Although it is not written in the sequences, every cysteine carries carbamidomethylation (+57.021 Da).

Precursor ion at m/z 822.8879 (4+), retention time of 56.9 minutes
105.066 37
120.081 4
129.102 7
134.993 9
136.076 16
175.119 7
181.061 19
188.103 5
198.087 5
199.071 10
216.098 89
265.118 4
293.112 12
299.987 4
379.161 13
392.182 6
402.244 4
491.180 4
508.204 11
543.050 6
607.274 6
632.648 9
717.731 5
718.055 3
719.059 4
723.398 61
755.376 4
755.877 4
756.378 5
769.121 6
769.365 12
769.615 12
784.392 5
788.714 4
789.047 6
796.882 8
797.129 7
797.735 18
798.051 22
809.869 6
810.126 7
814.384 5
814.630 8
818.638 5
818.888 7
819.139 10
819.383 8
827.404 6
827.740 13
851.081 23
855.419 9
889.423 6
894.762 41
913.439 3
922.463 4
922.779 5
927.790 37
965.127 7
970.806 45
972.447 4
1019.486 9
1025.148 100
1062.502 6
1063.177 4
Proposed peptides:
1. SQYEVMAEQNRKDAEAWFTSRTEELNR (0.90)
PTMs: none
Calculated monoisotopic mass: 3287.5266 Da
Precursor error: -1.2 ppm
Backbone bonds with an ion: 11 of 26
Observed mass: 3287.522 Da
Peak labels: 1025.148 = y(25)+++, 216.098 = b(2), 970.806 = y(24)+++, 894.762 = y(22)+++, 927.790 = y(23)+++, 851.081 = y(21)+++, 136.076 = Y immonium, 379.161 = b(3), 827.740 = y(20)+++ isotope, 293.112 = internal YE, 769.615 = y(25)++++ 2nd isotope, 769.365 = y(25)++++ isotope, 508.204 = b(4), 199.071 = b(2)-NH3, 819.139 = parent-NH3++++ 2nd isotope, 855.419 = y(14)++, 819.383 = parent-NH3++++ 3rd isotope, 818.888 = parent-NH3++++ isotope, 175.119 = y(1), 827.404 = y(20)+++, 607.274 = b(5), 392.182 = internal YEV, 769.121 = y(25)++++, 784.392 = y(19)+++, 818.638 = parent-NH3++++, 756.378 = y(12)++ 2nd isotope, 188.103 = a(2), 198.087 = b(2)-H2O, 755.877 = y(12)++ isotope, 402.244 = y(3), 755.376 = y(12)++, 491.180 = b(4)-NH3, 265.118 = internal YE-CO, 120.081 = F immonium

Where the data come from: The sample was prepared from Homo sapiens. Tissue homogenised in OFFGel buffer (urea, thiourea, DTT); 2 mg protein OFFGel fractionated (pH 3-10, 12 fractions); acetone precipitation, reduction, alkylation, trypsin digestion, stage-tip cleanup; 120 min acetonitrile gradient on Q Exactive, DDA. Recorded for this sample: run type: fraction series; material: ureter tissue; clinical group: healthy; extract: whole tissue protein extract, OFFGel isoelectric focusing prefractionation, tryptic digest; method: Q Exactive, 120 min reversed-phase gradient, DDA; fraction: OFFGel fraction 3. Digestion: trypsin. Fragmented by HCD.